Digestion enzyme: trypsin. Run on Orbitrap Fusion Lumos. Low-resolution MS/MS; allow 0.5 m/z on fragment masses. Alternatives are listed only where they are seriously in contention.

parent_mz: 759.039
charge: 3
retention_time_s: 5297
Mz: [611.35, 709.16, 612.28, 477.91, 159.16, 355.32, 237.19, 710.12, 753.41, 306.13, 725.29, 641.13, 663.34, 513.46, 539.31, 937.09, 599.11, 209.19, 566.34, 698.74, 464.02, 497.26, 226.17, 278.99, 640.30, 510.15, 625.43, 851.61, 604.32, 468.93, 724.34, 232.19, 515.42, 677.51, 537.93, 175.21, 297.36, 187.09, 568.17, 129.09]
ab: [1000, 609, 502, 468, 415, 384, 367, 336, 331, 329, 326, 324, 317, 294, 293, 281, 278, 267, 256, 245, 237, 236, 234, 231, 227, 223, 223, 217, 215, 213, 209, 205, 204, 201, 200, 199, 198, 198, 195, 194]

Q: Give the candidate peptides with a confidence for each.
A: HVTSNTLNSAGGNSLLPQAT(+79.97)GR
Conf.: confident

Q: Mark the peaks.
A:
175.21  y1
209.19  a2
232.19  y2
237.19  b2
355.32  y6 2+
477.91  b9 2+
513.46  b10 2+
539.31  b5
611.35  y6-H3PO4
612.28  y5
640.30  b6
709.16  y6
710.12  y6 iso1
724.34  y7-H3PO4
753.41  b7

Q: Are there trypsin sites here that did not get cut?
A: None present.